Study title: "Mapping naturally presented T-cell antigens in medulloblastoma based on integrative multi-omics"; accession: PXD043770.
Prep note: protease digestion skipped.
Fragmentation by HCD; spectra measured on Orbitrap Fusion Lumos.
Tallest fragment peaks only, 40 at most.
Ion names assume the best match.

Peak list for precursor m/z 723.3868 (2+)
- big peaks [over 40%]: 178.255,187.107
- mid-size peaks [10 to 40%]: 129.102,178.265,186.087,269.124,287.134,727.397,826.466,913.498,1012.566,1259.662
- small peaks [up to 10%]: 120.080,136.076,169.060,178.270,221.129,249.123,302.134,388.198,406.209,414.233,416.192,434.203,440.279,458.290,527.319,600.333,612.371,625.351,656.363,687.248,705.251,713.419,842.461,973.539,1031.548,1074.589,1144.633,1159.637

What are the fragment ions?
y2 187.107, y3 302.134, y6 600.333, y7 713.419, y8 842.461, y9 913.498, y10 1012.566, y11 1159.637, b2 186.087, b3 287.134, b4 434.203, b10 1031.548, b11 1144.633, b12 1259.662, b2-17 169.060, b3-18 269.124, b4-18 416.192, a4 406.209, internal TF-28 221.129, internal TF 249.123, internal KGLD 414.233, immonium F 120.080

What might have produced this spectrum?
ANTFVAELKGLDPA, very strong

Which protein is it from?
Malate dehydrogenase, mitochondrial (MDH2, P40926), residues 177 to 190.